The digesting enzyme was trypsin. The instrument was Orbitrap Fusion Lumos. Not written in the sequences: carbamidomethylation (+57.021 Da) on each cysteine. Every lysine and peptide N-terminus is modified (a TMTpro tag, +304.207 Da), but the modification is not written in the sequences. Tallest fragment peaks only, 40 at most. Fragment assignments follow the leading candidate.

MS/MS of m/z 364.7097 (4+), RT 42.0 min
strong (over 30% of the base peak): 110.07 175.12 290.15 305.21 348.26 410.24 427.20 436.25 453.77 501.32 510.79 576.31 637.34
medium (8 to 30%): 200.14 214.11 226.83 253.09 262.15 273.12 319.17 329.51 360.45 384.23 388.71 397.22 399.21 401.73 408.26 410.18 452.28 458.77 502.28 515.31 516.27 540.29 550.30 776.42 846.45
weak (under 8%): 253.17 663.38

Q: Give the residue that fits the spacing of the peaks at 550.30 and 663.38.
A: Subtraction gives 113.08, which matches the residue mass of leucine or isoleucine (L/I) (113.08).

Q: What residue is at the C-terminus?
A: Arginine [R].

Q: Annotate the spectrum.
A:
175.12  y1
290.15  y2
427.20  y3
214.11  y3^2
540.29  y4
637.34  y5
319.17  y5^2
397.22  y6^2
453.77  y7^2
510.79  y8^2
436.25  b1
550.30  b2
663.38  b3
410.24  b4^2
515.31  b6^2
273.12  y2-17
410.18  y3-17
776.42  y6-17
388.71  y6-17^2
502.28  y8-17^2
401.73  b4-17^2
408.26  a1
360.45  precursor-17^4
253.09  HD internal
384.23  NIR internal
110.07  Imm-H
305.21  whole tag

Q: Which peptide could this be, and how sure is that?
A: MNIRPLHDR [firm, 99%]

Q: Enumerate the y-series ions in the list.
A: y1, y2, y3, y4, y5, y6, y7 and y8.

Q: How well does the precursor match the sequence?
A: The calculated m/z equals 364.7098; accordingly, the error equals -0.3 ppm.